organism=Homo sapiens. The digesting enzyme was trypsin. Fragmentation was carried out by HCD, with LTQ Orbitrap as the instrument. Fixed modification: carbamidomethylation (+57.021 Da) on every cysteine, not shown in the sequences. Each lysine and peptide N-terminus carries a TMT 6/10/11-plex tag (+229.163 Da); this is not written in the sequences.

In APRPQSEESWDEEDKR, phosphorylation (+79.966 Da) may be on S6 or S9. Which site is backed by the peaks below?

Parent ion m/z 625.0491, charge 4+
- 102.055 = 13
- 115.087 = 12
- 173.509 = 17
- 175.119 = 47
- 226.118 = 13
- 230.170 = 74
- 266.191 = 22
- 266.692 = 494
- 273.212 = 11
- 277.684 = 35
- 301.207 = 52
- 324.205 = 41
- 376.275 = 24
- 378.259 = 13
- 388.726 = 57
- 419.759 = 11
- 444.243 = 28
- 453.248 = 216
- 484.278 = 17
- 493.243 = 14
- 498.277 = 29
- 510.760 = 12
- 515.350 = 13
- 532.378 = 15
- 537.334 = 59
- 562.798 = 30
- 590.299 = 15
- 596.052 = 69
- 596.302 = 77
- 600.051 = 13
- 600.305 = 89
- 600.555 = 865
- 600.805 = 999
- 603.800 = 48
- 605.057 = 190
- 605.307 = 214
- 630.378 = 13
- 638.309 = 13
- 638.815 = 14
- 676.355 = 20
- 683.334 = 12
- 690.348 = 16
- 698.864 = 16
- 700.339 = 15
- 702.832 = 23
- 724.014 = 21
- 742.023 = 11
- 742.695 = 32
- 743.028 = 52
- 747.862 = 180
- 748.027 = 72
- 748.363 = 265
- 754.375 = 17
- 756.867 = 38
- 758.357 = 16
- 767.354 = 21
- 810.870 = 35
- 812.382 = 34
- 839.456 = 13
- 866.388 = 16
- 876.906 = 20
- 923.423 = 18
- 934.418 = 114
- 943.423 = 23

Modified at S9: APRPQSEES[+79.9663]WDEEDKR. Checked against b7²⁺ at 498.277 and b8²⁺ at 562.798: S9 fits, no fit for S6.

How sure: 0.99
Fragment matches: 175.119 = y1 | 532.378 = y2 | 266.692 = y2²⁺ | 324.205 = y3²⁺ | 388.726 = y4²⁺ | 453.248 = y5²⁺ | 510.760 = y6²⁺ | 603.800 = y7²⁺ | 301.207 = b1 | 277.684 = b3²⁺ | 498.277 = b7²⁺ | 562.798 = b8²⁺ | 515.350 = y2-NH3 | 630.378 = y3-NH3 | 444.243 = y5-H2O²⁺ | 638.309 = y8-H3PO4²⁺ | 702.832 = y9-H3PO4²⁺ | 767.354 = y10-H3PO4²⁺ | 810.870 = y11-H3PO4²⁺ | 923.423 = y13-H3PO4²⁺ | 537.334 = b3-NH3 | 690.348 = b10-H3PO4²⁺ | 747.862 = b11-H3PO4²⁺ | 812.382 = b12-H3PO4²⁺ | 876.906 = b13-H3PO4²⁺ | 934.418 = b14-H3PO4²⁺ | 273.212 = a1 | 600.555 = p-H3PO4⁴⁺ | 226.118 = int(PQ) | 102.055 = immonium E | 230.170 = cleaved tag | 600.805 = p-H3PO4⁴⁺ M+1 | 638.815 = y8-H3PO4²⁺ M+1 | 748.363 = b11-H3PO4²⁺ M+1